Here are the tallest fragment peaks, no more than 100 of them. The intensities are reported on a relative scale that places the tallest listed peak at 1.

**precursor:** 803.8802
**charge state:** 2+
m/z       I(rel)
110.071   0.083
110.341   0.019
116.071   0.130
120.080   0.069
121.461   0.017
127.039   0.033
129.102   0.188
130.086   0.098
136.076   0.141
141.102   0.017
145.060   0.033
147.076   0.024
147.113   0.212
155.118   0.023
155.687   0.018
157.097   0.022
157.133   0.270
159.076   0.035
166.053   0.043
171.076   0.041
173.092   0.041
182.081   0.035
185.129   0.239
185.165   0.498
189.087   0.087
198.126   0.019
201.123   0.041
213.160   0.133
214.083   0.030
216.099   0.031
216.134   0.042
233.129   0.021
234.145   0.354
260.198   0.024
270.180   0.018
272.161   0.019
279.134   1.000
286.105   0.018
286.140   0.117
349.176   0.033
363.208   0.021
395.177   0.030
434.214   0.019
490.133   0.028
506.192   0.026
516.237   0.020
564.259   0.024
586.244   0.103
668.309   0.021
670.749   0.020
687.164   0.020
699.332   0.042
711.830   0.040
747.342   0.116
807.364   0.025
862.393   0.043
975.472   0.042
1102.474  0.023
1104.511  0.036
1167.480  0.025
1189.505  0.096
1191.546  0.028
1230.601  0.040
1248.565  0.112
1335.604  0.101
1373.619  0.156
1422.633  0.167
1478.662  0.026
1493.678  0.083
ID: LASSGSELYLGGTDSK with a sodium ion in place of a proton (+21.982 Da); the site is not settled - good, 90%
Observed mass: 1605.746 Da
Fragment matches: 147.113 y1, 234.145 y2, 586.244 y6, 699.332 y7, 862.393 y8, 975.472 y9, 1104.511 y10, 1191.546 y11, 1248.565 y12, 1335.604 y13, 668.309 y13²⁺, 1422.633 y14, 711.830 y14²⁺, 1493.678 y15, 747.342 y15²⁺, 185.129 b2, 272.161 b3, 1373.619 b14, 129.102 y1-H2O, 130.086 y1-NH3, 216.134 y2-H2O, 157.133 a2, 145.060 internal-SG, 159.076 internal-AS, 216.099 internal-GGT, 136.076 imm Y

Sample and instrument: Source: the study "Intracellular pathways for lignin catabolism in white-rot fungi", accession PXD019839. The study's record names Trametes versicolor and Gelatoporia subvermispora. Peptides were produced with trypsin as the protease. Acquired on Q Exactive.